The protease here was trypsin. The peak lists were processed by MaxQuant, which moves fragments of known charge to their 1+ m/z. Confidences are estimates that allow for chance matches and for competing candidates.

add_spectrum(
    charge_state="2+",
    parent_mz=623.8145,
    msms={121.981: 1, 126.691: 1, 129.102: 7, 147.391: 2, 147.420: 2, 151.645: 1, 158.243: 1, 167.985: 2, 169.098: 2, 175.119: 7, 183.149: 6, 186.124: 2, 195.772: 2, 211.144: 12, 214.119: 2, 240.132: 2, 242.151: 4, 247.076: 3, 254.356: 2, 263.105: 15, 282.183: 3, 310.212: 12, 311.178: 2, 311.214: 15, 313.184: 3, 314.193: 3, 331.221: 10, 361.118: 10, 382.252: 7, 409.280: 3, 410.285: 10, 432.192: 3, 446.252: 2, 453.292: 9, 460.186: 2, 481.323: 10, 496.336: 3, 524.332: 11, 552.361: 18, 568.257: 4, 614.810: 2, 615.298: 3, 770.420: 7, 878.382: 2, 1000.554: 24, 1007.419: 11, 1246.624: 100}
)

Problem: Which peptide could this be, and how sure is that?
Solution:
1. MDNVLIDDRR (confidence 99%)

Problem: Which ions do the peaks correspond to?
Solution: y1 at 175.119, y2 at 331.221, y3 at 446.252, y8 at 1000.554, b2 at 247.076, b3 at 361.118, b4 at 460.186, y2-NH3 at 314.193, y6-NH3 at 770.420, a4 at 432.192, precursor-H2O^2 at 614.810, precursor-NH3^2 at 615.298, precursor at 1246.624

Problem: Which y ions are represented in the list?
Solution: y1, y2, y3 and y8.

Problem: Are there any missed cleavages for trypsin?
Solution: Yes: after R9 (1 in all).